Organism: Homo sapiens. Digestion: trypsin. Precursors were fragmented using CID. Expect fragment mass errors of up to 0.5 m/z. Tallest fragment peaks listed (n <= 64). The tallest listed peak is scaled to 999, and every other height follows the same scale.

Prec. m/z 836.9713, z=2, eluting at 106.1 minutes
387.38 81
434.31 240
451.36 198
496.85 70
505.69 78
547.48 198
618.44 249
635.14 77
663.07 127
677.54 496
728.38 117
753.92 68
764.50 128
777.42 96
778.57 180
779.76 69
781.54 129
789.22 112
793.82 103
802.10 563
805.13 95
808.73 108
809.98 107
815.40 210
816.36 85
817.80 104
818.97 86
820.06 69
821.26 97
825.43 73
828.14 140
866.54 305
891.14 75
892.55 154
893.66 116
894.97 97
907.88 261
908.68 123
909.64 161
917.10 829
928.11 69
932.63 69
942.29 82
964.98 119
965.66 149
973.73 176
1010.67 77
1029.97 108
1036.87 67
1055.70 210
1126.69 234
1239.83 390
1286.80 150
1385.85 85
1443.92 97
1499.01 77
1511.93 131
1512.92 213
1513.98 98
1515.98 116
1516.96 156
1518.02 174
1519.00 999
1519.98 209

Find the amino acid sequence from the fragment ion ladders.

At charge 2+, a precursor m/z of 836.9713 gives a neutral mass of 1671.928 Da.

y series, C-terminal end first, starting from the mass of water plus a proton (19.018):
y ion 387.38: +368.36 = a gap, left open
y ion 764.50: +377.12 = a gap, left open
y ion 1055.70: +291.20 = a mass that would fit C(+57.02) + M, or Q + Y
y ion 1126.69: +70.99 = A
y ion 1239.83: +113.14 = L/I
The last y ion falls 433.11 short of MH+, which corresponds to E with the terminal +304.21

b series | from N-terminus | start H+ (1.007):
b1 434.31: +433.30 = E with the terminal +304.21
b2 547.48: +113.17 = L/I
b3 618.44: +70.96 = A
b4 781.54: +163.10 = Y
b5 909.64: +128.10 = Q
b6 1010.67: +101.03 = T
b8 1286.80: +276.13 = a mass that would fit E + F, or E + M(+15.99), or L/I + Y
b9 1385.85: +99.05 = V
b10 1499.01: +113.16 = L/I
What is left from the last b ion to MH+ less water: 155.91 = R

The steps fix [TMTpro]-ELAYQT<276.13>VLR, where a mass stands for residues that they leave open. Read L as L or I.

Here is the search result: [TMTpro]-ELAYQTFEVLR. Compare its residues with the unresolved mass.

- FE: calculated 276.111, observed 276.13
Calculated mass 1671.916 Da; observed 1671.928 Da.

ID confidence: near certain, 99%
Ions assigned: 387.38 (y3+), 434.31 (b1+), 547.48 (b2+), 618.44 (b3+), 764.50 (y6+), 781.54 (b4+), 828.14 (prec-H2O++), 892.55 (y7+ or b5-NH3+), 909.64 (b5+), 1010.67 (b6+), 1055.70 (y8+), 1126.69 (y9+), 1239.83 (y10+), 1286.80 (b8+), 1385.85 (b9+), 1499.01 (b10+)